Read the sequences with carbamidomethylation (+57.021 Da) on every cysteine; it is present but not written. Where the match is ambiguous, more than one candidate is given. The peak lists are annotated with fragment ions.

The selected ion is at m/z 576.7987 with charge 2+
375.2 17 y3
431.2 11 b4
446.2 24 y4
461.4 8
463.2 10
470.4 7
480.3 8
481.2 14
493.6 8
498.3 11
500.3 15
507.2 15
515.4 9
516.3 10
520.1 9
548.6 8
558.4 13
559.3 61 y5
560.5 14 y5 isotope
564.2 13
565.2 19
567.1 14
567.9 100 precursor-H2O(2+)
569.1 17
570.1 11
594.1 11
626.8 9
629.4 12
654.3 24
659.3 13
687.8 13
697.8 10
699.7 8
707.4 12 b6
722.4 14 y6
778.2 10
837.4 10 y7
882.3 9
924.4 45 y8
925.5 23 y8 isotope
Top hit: IDSDYLASIR
Conf.: confident
Intensity explained: 50%
Source protein: dihydropyrimidinase (KP509_14G026900, A0A8T2TB58)
Neutral mass: 1151.583 Da

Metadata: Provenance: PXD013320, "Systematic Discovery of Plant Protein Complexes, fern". Sampled organism(s): Ceratopteris richardii. Sample details: run type: fraction series; material: frond extract; extract: native extract, size exclusion chromatography. enzyme=trypsin. For these measurements the instrument was Orbitrap Fusion. MS2 resolution: low (0.5 m/z tolerance).